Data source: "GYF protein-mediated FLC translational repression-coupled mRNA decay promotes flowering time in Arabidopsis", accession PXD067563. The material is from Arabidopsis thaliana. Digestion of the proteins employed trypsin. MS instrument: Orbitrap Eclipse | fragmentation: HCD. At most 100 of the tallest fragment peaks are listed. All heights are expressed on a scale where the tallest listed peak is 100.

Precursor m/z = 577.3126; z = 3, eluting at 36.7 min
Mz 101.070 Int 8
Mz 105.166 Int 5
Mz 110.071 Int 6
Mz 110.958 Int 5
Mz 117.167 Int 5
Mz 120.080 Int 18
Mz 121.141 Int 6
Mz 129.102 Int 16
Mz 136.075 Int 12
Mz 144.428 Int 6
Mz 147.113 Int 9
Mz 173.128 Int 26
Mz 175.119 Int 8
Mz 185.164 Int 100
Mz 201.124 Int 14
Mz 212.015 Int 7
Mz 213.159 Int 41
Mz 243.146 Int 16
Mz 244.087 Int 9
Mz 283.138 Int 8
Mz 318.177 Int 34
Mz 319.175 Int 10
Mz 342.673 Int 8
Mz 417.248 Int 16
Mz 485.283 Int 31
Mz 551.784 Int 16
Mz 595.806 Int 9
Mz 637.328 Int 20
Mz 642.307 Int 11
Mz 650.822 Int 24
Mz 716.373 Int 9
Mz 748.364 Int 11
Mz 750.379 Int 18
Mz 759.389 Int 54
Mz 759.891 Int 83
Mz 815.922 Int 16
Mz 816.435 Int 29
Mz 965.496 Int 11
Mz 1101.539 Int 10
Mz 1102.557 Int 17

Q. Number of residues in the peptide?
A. 16 residues long.

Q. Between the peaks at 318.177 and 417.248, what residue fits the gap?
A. Observed difference: 99.071. Matching residue: valine (V). Residue mass: 99.068.

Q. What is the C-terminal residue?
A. Residue: lysine (K).

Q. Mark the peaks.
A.
mz,ion
147.113,y1 +K
318.177,y3 +GN
417.248,y4 +V
637.328,y6 +GY
965.496,y9 +TVQ
1102.557,y10 +H
551.784,y10++
759.389,y14++
815.922,y15++ +L
213.159,b2 +VL
129.102,y1-H2O
243.146,y2-H2O
748.364,y7-NH3
650.822,y12-NH3++
750.379,y14-H2O++
185.164,a2
173.128,internal LS-CO
201.124,internal LS
101.070,Imm-Q
110.071,Imm-H
136.075,Imm-Y
759.891,y14++ isotope

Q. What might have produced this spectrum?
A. VLSIQSHTVQGYVGNK
Assignment confidence: 99%

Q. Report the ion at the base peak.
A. The peak at m/z 185.164 is assigned to a2, which represents the first 2 residues (VL), charge 1+, minus CO.

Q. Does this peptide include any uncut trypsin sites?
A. Zero.

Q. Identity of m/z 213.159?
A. The signal at m/z 213.159 corresponds to b2, namely the first 2 residues (VL), charge 1+.